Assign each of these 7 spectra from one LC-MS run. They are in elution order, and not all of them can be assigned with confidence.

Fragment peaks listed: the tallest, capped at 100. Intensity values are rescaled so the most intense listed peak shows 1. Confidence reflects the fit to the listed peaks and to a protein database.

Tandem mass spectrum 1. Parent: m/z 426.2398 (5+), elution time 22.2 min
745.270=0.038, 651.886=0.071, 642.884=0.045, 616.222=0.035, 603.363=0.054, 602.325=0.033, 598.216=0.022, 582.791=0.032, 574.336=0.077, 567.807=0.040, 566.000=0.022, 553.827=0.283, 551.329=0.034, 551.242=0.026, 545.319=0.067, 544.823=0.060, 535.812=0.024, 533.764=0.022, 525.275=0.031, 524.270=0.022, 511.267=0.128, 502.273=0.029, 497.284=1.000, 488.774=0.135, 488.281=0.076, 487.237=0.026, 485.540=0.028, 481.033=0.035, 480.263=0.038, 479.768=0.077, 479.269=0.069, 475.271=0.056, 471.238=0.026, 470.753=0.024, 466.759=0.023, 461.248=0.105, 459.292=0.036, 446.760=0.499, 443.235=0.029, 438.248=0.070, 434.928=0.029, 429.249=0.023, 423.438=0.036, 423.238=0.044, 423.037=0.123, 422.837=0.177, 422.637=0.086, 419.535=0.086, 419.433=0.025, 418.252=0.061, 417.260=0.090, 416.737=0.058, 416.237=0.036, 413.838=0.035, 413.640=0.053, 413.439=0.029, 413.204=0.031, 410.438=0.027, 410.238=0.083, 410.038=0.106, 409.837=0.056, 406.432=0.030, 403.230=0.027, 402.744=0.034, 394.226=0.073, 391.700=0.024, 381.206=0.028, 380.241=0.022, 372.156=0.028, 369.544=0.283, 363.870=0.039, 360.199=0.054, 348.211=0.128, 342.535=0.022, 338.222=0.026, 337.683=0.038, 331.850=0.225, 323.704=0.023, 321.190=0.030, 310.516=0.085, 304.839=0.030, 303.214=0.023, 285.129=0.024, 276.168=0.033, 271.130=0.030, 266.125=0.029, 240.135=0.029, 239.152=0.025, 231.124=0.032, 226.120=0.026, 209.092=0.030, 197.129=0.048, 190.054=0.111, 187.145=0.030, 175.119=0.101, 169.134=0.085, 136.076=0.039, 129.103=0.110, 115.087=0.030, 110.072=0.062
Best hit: (ac)-M(ox)NKHQKPVLTGQRFKTR
ID confidence: 0.99
Not ruled out: -
Fragment assignments: 175.12: y1+, 276.17: y2+, 551.33: y4+, 418.25: y6++, 446.76: y7++, 497.28: y8++, 553.83: y9++, 603.36: y10++, 651.89: y11++, 434.93: y11+++, 566.00: y14+++, 190.05: b1+, 285.13: b4++, 413.20: b6++, 511.27: b8++, 567.81: b9++, 438.25: y7-NH3++, 488.28: y8-H2O++, 488.77: y8-NH3++, 544.82: y9-H2O++, 545.32: y9-NH3++, 642.88: y11-H2O++, 551.24: b4-H2O+, 413.44: p-CH4SO^5, 422.64: p-H2O^5, 422.84: p-NH3^5, 169.13: internal-PV-CO, 197.13: internal-PV, 266.13: internal-HQ, 443.24: internal-TGQR, 110.07: H immonium, 413.64: p-CH4SO^5 isotope, 413.84: p-CH4SO^5 2nd isotope, 423.04: p-NH3^5 isotope, 423.24: p-NH3^5 2nd isotope, 423.44: p-NH3^5 3rd isotope

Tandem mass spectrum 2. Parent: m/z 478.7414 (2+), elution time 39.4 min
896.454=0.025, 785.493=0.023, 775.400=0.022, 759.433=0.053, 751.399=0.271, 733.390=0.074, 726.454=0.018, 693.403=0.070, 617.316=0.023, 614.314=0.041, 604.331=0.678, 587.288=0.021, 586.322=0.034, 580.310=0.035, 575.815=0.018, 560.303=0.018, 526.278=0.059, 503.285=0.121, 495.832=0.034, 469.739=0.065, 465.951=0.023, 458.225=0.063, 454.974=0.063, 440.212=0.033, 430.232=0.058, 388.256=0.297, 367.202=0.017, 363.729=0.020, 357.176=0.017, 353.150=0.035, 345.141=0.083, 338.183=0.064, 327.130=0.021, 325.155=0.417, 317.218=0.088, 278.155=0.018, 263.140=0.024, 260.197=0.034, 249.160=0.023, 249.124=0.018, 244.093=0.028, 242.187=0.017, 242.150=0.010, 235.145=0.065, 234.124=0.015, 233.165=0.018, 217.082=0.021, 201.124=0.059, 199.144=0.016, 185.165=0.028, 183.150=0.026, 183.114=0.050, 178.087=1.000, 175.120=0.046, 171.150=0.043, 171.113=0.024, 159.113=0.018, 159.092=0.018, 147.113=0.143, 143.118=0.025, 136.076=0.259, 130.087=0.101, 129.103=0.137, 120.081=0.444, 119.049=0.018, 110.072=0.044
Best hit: (ac)-YFTDAGLK
ID confidence: 0.99
Not ruled out: -
Fragment assignments: 147.11: y1+, 260.20: y2+, 317.22: y3+, 388.26: y4+, 503.29: y5+, 604.33: y6+, 751.40: y7+, 353.15: b2+, 129.10: y1-H2O+, 130.09: y1-NH3+, 242.19: y2-H2O+, 586.32: y6-H2O+, 733.39: y7-H2O+, 367.20: y7-H2O++, 178.09: a1+, 325.16: a2+, 469.74: p-H2O++, 143.12: internal-GL-CO, 171.11: internal-GL, 217.08: internal-TD, 242.15: internal-AGL, 244.09: internal-DAG, 249.12: internal-FT, 345.14: internal-TDAG, 357.18: internal-DAGL, 120.08: F immonium, 136.08: Y immonium

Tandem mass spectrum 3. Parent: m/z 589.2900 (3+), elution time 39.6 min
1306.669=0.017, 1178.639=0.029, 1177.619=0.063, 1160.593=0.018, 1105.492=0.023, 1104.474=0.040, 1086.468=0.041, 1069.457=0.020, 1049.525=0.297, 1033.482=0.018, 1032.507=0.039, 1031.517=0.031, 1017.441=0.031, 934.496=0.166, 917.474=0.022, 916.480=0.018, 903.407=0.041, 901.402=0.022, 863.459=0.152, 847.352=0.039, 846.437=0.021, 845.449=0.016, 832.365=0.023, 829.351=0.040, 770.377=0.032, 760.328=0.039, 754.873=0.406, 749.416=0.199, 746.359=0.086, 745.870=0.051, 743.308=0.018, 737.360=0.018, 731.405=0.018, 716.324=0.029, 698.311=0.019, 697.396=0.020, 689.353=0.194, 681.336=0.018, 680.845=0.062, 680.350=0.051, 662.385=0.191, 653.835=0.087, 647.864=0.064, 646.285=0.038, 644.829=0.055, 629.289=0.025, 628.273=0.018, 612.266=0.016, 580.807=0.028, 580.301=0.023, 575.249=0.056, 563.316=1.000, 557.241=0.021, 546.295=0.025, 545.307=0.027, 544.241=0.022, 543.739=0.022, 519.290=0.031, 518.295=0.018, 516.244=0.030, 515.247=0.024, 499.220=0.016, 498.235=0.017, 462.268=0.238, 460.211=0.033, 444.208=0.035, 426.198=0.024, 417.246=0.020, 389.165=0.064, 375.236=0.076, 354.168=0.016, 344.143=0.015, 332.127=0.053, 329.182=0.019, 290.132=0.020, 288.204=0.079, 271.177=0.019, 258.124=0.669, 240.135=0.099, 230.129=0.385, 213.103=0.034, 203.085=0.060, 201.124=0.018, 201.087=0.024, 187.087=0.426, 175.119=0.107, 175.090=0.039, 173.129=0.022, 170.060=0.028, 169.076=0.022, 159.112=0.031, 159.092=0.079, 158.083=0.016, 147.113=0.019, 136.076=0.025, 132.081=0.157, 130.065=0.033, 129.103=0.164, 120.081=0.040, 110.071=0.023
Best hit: AWMAEKDANSVTSSLR
ID confidence: 0.99
Not ruled out: -
Fragment assignments: 175.12: y1+, 288.20: y2+, 375.24: y3+, 462.27: y4+, 563.32: y5+, 662.39: y6+, 749.42: y7+, 863.46: y8+, 934.50: y9+, 1049.53: y10+, 1177.62: y11+, 1306.67: y12+, 653.84: y12++, 689.35: y13++, 754.87: y14++, 258.12: b2+, 389.17: b3+, 832.37: b7+, 903.41: b8+, 1017.44: b9+, 1104.47: b10+, 271.18: y2-NH3+, 545.31: y5-H2O+, 546.30: y5-NH3+, 731.41: y7-H2O+, 845.45: y8-H2O+, 846.44: y8-NH3+, 916.48: y9-H2O+, 917.47: y9-NH3+, 1031.52: y10-H2O+, 1032.51: y10-NH3+, 1160.59: y11-NH3+, 644.83: y12-H2O++, 680.35: y13-H2O++, 680.85: y13-NH3++, 745.87: y14-H2O++, 746.36: y14-NH3++, 1086.47: b10-H2O+, 543.74: b10-H2O++, 230.13: a2+, 173.13: internal-VT-CO, 175.09: internal-MA-CO, 201.09: internal-AE, 201.12: internal-VT, 203.09: internal-MA, 329.18: internal-AEK, 332.13: internal-MAE, 444.21: internal-AEKD, 159.09: W immonium, 544.24: b10-H2O++ isotope

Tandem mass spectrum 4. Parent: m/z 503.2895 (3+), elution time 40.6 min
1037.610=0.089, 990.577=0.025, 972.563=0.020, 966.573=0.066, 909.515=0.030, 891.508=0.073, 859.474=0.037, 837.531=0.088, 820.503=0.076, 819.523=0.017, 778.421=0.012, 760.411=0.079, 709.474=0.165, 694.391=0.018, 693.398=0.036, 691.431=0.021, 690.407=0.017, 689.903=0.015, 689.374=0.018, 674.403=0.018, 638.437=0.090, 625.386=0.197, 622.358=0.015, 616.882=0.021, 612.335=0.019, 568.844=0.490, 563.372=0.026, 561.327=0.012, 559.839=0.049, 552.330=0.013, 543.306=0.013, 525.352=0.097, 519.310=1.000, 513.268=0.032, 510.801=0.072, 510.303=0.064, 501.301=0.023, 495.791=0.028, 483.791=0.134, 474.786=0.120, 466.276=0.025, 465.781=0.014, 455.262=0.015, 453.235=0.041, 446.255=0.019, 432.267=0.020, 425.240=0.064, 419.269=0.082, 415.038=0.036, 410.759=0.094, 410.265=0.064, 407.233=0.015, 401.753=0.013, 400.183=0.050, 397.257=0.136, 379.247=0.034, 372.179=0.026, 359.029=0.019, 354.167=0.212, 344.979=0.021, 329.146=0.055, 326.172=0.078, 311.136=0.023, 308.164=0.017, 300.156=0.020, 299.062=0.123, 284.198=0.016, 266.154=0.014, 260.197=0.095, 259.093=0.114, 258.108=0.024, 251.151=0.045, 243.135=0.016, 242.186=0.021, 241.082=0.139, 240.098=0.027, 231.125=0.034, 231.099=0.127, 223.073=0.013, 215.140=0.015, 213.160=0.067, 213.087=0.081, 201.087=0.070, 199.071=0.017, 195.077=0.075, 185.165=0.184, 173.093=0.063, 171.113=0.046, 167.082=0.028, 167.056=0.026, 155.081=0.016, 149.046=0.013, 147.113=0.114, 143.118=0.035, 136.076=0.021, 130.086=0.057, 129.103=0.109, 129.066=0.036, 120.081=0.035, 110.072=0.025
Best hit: EELVAEQAIKHLK
ID confidence: 0.50
Not ruled out: EELVAEQALKHLK - 0.50
I/L variants: identical fragment masses.
Fragment assignments (best match): 147.11: y1+, 260.20: y2+, 397.26: y3+, 525.35: y4+, 638.44: y5+, 709.47: y6+, 837.53: y7+, 419.27: y7++, 966.57: y8+, 483.79: y8++, 1037.61: y9+, 519.31: y9++, 568.84: y10++, 625.39: y11++, 689.90: y12++, 259.09: b2+, 372.18: b3+, 129.10: y1-H2O+, 130.09: y1-NH3+, 242.19: y2-H2O+, 379.25: y3-H2O+, 820.50: y7-NH3+, 410.76: y7-NH3++, 474.79: y8-H2O++, 510.30: y9-H2O++, 510.80: y9-NH3++, 559.84: y10-H2O++, 241.08: b2-H2O+, 354.17: b3-H2O+, 453.24: b4-H2O+, 231.10: a2+, 143.12: internal-VA-CO, 171.11: internal-VA, 173.09: internal-AE-CO, 185.17: internal-LV-CO, 201.09: internal-AE, 213.16: internal-LV, 215.14: internal-EL-CO, 240.10: internal-EQ-H2O, 243.14: internal-EL, 251.15: internal-HL, 258.11: internal-EQ, 284.20: internal-LVA, 300.16: internal-VAE, 311.14: internal-AEQ-H2O, 329.15: internal-AEQ, 400.18: internal-AEQA, 110.07: H immonium, 690.41: y12++ isotope

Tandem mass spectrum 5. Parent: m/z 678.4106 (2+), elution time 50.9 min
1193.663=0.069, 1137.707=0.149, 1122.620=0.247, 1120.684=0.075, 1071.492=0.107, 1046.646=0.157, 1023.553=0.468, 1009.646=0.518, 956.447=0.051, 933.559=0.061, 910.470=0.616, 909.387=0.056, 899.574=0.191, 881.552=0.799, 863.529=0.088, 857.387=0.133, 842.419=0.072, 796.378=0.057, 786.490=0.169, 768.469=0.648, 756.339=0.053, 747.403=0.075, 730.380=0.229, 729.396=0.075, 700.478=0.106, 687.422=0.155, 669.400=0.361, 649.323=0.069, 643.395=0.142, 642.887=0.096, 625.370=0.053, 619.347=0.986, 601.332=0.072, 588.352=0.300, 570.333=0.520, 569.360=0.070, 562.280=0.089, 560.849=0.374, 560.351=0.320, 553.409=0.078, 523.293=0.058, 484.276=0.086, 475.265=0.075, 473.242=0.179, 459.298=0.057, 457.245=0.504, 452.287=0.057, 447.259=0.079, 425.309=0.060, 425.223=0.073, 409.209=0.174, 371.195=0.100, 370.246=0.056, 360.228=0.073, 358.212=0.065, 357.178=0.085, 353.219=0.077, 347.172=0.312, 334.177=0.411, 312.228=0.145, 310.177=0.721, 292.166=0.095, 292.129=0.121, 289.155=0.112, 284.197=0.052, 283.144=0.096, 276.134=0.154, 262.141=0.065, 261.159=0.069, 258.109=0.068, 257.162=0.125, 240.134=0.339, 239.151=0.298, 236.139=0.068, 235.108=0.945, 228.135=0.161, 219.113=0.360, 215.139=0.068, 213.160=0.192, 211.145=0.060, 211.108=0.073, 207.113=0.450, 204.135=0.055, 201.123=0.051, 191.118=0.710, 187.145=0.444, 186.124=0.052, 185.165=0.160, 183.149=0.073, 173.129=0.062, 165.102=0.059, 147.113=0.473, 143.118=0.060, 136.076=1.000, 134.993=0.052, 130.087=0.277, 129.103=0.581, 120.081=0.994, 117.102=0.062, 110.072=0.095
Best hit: AFQKIVVLFYK
ID confidence: 0.99
Not ruled out: -
Fragment assignments: 147.11: y1+, 310.18: y2+, 457.25: y3+, 570.33: y4+, 669.40: y5+, 768.47: y6+, 881.55: y7+, 1009.65: y8+, 1137.71: y9+, 569.36: y9++, 642.89: y10++, 219.11: b2+, 347.17: b3+, 475.27: b4+, 588.35: b5+, 687.42: b6+, 786.49: b7+, 899.57: b8+, 1046.65: b9+, 129.10: y1-H2O+, 130.09: y1-NH3+, 292.17: y2-H2O+, 1120.68: y9-NH3+, 560.85: y9-NH3++, 191.12: a2+, 185.17: internal-IV-CO, 213.16: internal-IV, 257.16: internal-QK, 261.16: internal-LF, 276.13: internal-FQ, 312.23: internal-IVV, 360.23: internal-VLF, 370.25: internal-QKI, 459.30: internal-VVLF, 523.29: internal-VLFY, 120.08: F immonium, 136.08: Y immonium

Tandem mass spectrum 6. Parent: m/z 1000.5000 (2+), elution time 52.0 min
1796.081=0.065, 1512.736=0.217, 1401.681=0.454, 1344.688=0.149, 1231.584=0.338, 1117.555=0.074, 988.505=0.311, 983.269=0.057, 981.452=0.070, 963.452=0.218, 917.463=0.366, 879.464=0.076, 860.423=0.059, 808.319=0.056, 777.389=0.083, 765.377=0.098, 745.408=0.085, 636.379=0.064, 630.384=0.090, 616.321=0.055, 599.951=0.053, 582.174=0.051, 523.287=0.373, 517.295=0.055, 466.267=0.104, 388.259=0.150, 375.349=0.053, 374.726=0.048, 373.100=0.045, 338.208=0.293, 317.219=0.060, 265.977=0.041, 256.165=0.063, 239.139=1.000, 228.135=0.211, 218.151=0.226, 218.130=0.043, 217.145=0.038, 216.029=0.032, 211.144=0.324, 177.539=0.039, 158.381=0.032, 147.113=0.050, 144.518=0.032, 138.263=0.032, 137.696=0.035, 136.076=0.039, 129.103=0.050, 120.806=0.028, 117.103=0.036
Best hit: (ac)-DTLVQGLNEAGDDLEAVAK
ID confidence: 0.99
Not ruled out: -
Fragment assignments: 147.11: y1+, 218.15: y2+, 317.22: y3+, 388.26: y4+, 517.30: y5+, 630.38: y6+, 745.41: y7+, 860.42: y8+, 917.46: y9+, 988.51: y10+, 1117.56: y11+, 1231.58: y12+, 1344.69: y13+, 1401.68: y14+, 765.38: y15++, 129.10: y1-H2O+, 1512.74: y15-NH3+, 228.14: internal-VQ

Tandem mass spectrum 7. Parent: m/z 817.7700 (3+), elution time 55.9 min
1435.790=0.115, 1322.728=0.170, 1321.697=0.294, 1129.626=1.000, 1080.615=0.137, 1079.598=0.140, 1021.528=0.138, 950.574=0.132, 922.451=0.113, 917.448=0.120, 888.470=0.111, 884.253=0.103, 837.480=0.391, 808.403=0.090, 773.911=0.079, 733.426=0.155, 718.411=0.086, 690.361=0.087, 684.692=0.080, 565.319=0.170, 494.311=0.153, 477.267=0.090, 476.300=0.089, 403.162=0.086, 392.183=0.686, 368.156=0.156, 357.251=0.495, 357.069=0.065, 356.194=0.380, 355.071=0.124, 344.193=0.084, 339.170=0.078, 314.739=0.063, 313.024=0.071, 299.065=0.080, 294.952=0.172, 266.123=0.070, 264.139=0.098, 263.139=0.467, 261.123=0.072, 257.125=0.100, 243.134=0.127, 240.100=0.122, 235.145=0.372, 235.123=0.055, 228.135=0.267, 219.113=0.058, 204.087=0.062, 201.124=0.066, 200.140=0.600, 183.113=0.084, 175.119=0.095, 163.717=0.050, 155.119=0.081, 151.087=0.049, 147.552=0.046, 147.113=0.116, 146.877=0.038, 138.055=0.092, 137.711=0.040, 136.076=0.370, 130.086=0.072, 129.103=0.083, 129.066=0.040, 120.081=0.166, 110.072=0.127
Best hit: NLQQQYLQ(deam)INQEITELHPLK
ID confidence: 0.35
Not ruled out: NLQQQYLQIN(deam)QEITELHPLK - 0.20; NLQQQ(deam)YLQINQEITELHPLK - 0.15; NLQQQYLQINQ(deam)EITELHPLK - 0.10
These differ only in where the modification sits.
Fragment assignments (best match): 147.11: y1+, 357.25: y3+, 494.31: y4+, 837.48: y7+, 950.57: y8+, 1079.60: y9+, 1321.70: y11+, 228.14: b2+, 356.19: b3+, 888.47: b7+, 129.10: y1-H2O+, 130.09: y1-NH3+, 476.30: y4-H2O+, 718.41: y6-H2O+, 773.91: y13-NH3++, 339.17: b3-NH3+, 200.14: a2+, 110.07: H immonium, 136.08: Y immonium

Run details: The biological source of the sample is Homo sapiens. Digestion was done with trypsin. The experiment used HCD for fragmentation.